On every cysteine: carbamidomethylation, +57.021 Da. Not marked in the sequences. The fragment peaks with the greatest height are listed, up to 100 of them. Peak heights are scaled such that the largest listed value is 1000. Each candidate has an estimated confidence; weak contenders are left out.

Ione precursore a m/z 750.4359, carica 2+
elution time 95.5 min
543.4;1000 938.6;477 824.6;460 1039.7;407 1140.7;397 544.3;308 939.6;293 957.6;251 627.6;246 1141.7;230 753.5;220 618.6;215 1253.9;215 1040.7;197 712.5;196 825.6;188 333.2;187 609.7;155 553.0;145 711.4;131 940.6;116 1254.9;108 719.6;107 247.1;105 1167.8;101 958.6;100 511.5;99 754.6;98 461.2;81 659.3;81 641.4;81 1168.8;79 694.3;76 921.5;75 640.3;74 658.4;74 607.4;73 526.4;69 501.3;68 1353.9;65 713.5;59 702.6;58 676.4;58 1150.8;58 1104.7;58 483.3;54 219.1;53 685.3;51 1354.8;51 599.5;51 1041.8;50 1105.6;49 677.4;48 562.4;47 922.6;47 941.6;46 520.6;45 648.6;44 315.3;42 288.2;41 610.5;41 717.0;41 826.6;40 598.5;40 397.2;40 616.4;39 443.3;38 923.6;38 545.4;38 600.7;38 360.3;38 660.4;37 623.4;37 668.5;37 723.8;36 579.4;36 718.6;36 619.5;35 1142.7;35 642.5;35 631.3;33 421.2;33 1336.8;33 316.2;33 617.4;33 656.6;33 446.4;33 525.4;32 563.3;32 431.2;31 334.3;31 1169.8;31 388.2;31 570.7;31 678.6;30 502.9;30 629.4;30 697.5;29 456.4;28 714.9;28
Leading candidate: FVLTTNAPLPLWK [99%]
Modified residues: none | Mass error: +1.6 ppm | Share of listed intensity explained: 65% | Cleavages seen: 11 of 12 | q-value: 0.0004
Peak labels: 543.4 = y4, 938.6 = y8, 824.6 = y7, 1039.7 = y9, 1140.7 = y10, 544.3 = y4 13C, 957.6 = b9, 627.6 = y11^2, 1141.7 = y10 13C, 753.5 = y6, 618.6 = y11-H2O^2, 1253.9 = y11, 1040.7 = y9 13C, 825.6 = y7 13C, 333.2 = y2, 1254.9 = y11 13C, 247.1 = b2, 1167.8 = b11, 958.6 = b9 13C, 511.5 = y9-H2O^2, 754.6 = y6 13C, 659.3 = b6-NH3, 1168.8 = b11 13C, 658.4 = b6-H2O, 526.4 = y4-NH3, 1353.9 = b12, 676.4 = b6, 1150.8 = b11-NH3, 1354.8 = b12 13C, 562.4 = b5, 315.3 = y2-H2O, 443.3 = b4-H2O, 360.3 = b3, 660.4 = b6-NH3 13C, 1336.8 = b12-NH3, 656.6 = y5, 446.4 = y3, 525.4 = y4-H2O

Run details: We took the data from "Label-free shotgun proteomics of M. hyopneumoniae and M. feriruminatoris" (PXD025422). Species in the dataset: Mesomycoplasma hyopneumoniae 232 and Mycoplasma feriruminatoris. Sample conditions: strain: 232; material: cells; medium: Hayflick medium without glucose with 0.5% sodium pyruvate; time: 48 h growth. The peptides come from proteins digested with trypsin. Instrument: LTQ Orbitrap Velos; fragmentation: CID. MS2 resolution: low (0.5 m/z tolerance).